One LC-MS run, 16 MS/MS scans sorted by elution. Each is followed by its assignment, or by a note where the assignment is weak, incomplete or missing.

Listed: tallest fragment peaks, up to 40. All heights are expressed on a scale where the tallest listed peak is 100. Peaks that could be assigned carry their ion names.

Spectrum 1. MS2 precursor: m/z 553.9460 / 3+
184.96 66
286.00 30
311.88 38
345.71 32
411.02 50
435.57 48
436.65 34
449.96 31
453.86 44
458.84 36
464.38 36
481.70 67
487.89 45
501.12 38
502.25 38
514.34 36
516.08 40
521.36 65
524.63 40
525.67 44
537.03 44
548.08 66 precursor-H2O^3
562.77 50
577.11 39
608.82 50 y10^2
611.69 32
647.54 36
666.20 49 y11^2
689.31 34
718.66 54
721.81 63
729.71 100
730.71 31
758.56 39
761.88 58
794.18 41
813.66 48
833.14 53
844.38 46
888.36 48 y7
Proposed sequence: SNQNTNINQRPM[+15.9949]VK
Conf.: moderate, 75%
Lower-ranked matches: something else, very low, 25%

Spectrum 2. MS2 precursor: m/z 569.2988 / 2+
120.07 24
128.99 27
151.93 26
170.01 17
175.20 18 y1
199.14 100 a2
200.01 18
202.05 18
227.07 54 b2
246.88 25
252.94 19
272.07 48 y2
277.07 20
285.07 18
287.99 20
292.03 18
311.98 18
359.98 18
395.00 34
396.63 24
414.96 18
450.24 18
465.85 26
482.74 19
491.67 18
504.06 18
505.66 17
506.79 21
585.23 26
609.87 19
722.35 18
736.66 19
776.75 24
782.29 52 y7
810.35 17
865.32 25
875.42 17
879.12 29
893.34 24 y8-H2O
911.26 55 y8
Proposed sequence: LIEPDPSNPR
Conf.: moderate, 65%
Lower-ranked matches: something else, very low, 35%

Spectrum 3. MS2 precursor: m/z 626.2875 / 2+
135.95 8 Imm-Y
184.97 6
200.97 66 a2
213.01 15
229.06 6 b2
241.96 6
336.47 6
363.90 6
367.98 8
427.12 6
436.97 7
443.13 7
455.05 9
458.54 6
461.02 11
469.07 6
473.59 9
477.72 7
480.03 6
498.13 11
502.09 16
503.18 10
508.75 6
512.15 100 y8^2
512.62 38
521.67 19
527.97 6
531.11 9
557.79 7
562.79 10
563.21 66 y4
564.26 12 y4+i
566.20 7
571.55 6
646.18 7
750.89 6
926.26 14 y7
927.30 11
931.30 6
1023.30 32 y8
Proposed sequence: DLPDTM[+15.9949]PQYR
Conf.: low, 45%
Lower-ranked matches: something else, low, 55%

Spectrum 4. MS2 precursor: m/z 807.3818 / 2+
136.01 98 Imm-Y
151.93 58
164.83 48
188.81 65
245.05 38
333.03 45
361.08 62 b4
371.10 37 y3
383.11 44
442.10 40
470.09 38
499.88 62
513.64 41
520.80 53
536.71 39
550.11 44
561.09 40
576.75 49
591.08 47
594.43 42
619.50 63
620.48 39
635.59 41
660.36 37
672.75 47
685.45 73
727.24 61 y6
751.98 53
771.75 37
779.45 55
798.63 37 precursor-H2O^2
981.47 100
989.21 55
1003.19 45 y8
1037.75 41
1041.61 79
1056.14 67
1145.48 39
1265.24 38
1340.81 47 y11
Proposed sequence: DGTSSYYINNQPVR
Conf.: low, 55%
Lower-ranked matches: something else, low, 45%

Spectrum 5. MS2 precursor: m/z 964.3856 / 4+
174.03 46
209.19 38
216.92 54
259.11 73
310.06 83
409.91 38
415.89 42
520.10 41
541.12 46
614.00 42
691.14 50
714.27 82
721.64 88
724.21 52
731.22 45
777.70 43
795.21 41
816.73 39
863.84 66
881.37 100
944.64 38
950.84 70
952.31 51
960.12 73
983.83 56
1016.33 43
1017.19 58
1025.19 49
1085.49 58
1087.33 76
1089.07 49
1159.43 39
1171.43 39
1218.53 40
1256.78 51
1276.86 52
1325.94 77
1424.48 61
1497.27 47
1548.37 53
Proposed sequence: no reliable match

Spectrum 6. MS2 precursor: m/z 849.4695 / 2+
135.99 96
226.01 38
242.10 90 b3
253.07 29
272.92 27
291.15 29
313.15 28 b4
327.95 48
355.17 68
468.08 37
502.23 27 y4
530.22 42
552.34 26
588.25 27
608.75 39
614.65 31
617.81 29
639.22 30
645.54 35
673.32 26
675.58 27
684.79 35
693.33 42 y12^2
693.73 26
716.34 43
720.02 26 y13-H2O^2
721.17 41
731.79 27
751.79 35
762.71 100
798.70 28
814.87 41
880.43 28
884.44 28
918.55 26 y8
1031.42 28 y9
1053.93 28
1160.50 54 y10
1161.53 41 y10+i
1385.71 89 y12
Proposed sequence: GALAPQEISTEVLIEK
Conf.: high, 90%
Lower-ranked matches: none close
Mass error: -0.2 ppm; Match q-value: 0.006

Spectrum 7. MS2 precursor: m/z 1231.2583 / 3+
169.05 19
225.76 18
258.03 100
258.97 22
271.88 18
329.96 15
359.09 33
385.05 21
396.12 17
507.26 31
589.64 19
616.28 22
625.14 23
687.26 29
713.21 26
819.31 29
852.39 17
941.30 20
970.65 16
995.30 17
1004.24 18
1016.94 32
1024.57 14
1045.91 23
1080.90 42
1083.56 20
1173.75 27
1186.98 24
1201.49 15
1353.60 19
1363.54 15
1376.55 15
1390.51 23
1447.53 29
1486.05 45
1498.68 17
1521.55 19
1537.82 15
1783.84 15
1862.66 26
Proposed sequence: no peptide assigned

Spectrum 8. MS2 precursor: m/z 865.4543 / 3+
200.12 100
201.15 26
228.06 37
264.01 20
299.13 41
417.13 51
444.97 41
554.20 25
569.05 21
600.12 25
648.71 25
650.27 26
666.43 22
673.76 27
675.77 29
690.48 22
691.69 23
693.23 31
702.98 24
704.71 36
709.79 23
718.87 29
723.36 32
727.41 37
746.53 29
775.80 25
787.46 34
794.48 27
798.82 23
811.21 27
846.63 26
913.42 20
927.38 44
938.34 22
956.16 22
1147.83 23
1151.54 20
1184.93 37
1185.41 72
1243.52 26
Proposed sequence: unknown

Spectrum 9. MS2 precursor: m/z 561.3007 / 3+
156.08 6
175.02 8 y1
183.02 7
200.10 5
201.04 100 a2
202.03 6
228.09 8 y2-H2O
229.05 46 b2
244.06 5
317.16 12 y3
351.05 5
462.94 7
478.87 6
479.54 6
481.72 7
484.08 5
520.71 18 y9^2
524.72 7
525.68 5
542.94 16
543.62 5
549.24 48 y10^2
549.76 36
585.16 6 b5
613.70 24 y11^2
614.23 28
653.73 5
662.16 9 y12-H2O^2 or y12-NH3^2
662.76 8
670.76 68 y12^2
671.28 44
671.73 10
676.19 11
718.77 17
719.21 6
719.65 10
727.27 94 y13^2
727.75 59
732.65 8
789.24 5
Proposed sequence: DILNEGPEILRDAAR
Conf.: very high, 99%
Lower-ranked matches: none close
Mass error: +0.5 ppm; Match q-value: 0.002

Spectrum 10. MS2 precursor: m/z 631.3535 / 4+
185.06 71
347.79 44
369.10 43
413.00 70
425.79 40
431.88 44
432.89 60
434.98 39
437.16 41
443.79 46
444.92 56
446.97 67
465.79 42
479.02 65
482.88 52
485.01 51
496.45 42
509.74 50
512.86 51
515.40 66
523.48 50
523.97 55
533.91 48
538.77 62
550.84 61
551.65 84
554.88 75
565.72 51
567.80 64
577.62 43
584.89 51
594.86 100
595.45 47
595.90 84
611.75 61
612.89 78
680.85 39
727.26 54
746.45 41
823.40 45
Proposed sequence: not identified

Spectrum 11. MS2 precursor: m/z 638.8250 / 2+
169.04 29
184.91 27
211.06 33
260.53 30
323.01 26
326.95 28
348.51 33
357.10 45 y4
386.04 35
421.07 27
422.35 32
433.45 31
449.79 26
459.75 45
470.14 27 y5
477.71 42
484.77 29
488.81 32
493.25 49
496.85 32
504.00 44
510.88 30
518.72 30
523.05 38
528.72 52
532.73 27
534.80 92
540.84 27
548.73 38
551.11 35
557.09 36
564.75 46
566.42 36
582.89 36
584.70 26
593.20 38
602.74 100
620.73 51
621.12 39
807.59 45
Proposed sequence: SAEFGSVELPAAV
Conf.: low, 40%
Lower-ranked matches: something else, low, 60%

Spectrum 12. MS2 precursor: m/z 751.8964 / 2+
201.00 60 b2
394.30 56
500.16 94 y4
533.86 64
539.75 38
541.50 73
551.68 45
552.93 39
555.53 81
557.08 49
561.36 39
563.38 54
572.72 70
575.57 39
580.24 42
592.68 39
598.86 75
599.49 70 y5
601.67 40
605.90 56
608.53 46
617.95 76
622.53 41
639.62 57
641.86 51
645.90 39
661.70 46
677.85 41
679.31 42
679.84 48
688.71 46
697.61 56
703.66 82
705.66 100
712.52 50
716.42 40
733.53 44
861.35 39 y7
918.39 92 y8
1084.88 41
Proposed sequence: SLVDGLGDFVPDLR
Conf.: low, 60%
Lower-ranked matches: something else, low, 40%

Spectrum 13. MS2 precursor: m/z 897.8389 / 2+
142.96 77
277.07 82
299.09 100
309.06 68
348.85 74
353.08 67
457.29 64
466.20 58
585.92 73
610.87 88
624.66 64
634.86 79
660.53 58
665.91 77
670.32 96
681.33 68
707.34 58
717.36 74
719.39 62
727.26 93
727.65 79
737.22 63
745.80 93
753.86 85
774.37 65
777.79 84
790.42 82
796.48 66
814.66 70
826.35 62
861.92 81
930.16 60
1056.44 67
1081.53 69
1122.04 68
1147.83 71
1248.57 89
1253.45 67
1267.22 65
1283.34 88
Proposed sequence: unidentified

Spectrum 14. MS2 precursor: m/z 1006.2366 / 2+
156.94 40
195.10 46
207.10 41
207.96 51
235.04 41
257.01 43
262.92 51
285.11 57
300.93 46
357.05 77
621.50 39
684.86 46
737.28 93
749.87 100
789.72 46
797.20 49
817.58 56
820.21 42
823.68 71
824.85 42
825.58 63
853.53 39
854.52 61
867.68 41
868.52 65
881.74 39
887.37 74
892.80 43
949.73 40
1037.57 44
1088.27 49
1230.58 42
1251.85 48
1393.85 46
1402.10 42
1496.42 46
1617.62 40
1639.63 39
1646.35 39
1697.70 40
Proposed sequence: not identified

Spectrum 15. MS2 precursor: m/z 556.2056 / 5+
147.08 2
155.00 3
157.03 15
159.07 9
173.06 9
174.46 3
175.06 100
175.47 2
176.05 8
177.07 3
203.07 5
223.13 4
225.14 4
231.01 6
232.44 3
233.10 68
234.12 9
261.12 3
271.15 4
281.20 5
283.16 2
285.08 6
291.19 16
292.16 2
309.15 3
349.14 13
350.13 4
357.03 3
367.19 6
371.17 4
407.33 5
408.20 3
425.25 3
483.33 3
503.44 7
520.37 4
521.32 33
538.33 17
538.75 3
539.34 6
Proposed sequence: not identified

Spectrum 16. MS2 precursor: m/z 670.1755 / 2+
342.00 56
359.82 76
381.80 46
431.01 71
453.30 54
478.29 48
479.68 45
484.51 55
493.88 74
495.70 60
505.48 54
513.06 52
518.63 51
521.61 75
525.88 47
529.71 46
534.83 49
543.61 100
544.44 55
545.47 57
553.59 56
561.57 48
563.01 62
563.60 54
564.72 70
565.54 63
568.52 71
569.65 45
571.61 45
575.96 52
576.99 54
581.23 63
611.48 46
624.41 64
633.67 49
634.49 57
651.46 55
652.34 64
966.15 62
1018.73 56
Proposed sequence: unknown

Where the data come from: Material from Cupriavidus necator H16 was analysed. Cupriavidus necator was grown in bioreactors on different H2:CO2 gas ratios (1:1, 3:1, 8:1) to study single cell protein and PHB production. Cell pellets were sampled on days 0, 1 and 7 for label-free proteomics to compare protein expression across gas ratios and time. Sample details: strain: H16 (ATCC 17699); material: cell pellet; medium: defined minimal medium DSM 55 modified. The protease used was trypsin. Note that the instrument was Orbitrap Fusion Lumos. Fragment masses are of low resolution, good to about 0.5 m/z.